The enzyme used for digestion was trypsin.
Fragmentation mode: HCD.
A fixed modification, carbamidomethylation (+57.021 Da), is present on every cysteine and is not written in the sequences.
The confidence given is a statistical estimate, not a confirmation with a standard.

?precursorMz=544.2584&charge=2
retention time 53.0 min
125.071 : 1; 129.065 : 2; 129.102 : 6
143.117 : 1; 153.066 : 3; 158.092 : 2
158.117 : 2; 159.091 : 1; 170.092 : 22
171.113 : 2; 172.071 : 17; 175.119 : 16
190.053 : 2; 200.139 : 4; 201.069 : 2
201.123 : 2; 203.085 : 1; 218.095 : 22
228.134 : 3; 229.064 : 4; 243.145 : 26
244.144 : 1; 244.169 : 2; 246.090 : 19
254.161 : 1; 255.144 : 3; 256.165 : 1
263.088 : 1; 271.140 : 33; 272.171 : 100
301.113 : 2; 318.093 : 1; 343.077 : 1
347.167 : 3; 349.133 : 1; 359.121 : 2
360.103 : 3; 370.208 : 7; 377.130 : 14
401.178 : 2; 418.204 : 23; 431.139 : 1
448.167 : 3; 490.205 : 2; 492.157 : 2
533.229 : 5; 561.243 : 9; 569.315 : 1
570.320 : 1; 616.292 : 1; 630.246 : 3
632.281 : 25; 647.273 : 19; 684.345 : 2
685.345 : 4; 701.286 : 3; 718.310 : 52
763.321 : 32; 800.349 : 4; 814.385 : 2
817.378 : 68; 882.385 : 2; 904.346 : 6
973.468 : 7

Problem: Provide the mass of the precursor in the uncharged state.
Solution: Evaluating 2 × (m/z − 1.00728) gives 1086.502 Da.

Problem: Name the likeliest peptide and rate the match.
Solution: {"(+43.01)-AGVVANDAGDR": "secure"}

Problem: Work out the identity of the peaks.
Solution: {"y8": 817.38, "y7": 718.31, "b3": 271.14, "a3": 243.15, "y4": 418.20, "y6": 647.27, "b2": 172.07, "y1": 175.12, "b4": 370.21, "y10": 973.47, "y5": 533.23, "y8-NH3": 800.35, "y7-NH3": 701.29, "y3": 347.17, "y6-NH3": 630.25, "y4-NH3": 401.18, "VA internal": 171.11, "y1-NH3": 158.09, "AG internal": 129.07, "AND internal": 301.11, "DAGD internal": 359.12, "VA-CO internal": 143.12, "GVV internal": 256.17}

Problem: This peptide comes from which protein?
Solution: Heat shock 70 kDa protein 14 (HSPA14, Q0VDF9), residues 23 to 33.

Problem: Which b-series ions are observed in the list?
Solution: b2, b3 and b4.

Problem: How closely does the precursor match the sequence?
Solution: Using the theoretical m/z of 544.2600, one obtains an error of -2.9 ppm.

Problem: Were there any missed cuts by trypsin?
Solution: The peptide contains none.